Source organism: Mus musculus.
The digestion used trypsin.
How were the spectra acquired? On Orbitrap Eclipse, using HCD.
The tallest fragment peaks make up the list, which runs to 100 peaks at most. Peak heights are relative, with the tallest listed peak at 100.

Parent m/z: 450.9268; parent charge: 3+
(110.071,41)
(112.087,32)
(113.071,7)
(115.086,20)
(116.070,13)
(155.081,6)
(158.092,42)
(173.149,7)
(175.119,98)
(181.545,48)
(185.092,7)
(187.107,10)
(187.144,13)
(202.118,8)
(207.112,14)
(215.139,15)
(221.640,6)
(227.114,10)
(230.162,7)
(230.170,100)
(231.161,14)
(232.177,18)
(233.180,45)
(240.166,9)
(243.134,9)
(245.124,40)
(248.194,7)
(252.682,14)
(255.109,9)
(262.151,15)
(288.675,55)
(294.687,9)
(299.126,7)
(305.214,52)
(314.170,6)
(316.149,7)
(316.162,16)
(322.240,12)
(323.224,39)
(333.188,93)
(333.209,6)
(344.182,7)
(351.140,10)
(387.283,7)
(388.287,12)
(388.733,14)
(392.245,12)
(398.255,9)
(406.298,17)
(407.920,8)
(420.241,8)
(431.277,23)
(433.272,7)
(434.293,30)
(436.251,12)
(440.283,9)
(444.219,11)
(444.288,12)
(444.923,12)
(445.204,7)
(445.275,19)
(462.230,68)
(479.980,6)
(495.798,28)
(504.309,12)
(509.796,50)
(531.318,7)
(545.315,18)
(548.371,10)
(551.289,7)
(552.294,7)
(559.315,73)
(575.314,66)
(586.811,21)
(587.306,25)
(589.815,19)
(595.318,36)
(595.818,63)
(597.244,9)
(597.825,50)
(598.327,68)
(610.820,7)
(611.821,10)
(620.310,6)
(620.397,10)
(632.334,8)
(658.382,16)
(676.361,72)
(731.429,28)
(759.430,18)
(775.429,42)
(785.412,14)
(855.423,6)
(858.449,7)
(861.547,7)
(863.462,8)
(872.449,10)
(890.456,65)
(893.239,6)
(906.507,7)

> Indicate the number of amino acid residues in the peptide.
A total of 9 residues.

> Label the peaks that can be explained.
mz,ion
175.119,y1+
262.151,y2+
333.188,y3+
462.230,y4+
575.314,y5+
676.361,y6+
775.429,y7+
890.456,y8+
231.161,b1++
288.675,b2++
388.733,b4++
445.275,b5++
509.796,b6++
545.315,b7++
158.092,y1-NH3+
245.124,y2-NH3+
316.162,y3-NH3+
444.219,y4-H2O+
445.204,y4-NH3+
872.449,y8-H2O+
559.315,b2-NH3+
658.382,b3-NH3+
759.430,b4-NH3+
444.923,p-H2O+++
187.144,internal-TL-CO
215.139,internal-TL
243.134,internal-LE
314.170,internal-LEA
316.149,internal-DVT
344.182,internal-TLE
112.087,imm R-NH3
305.214,whole tag

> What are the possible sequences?
(+304.21)-RDVTLEASR (99%)

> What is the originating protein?
Serine/threonine-protein phosphatase 2A 55 kDa regulatory subunit B gamma isoform (Ppp2r2c, Q8BG02), residues 371 to 379; it is shared, with other genes numbering 2.

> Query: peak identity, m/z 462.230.
mz=462.230; ion=y4+; description=the last 4 residues (EASR), charge 1+

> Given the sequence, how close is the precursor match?
Error in ppm: -0.1 (calculated m/z 450.9269).

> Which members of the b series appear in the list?
b1, b2, b4, b5, b6 and b7.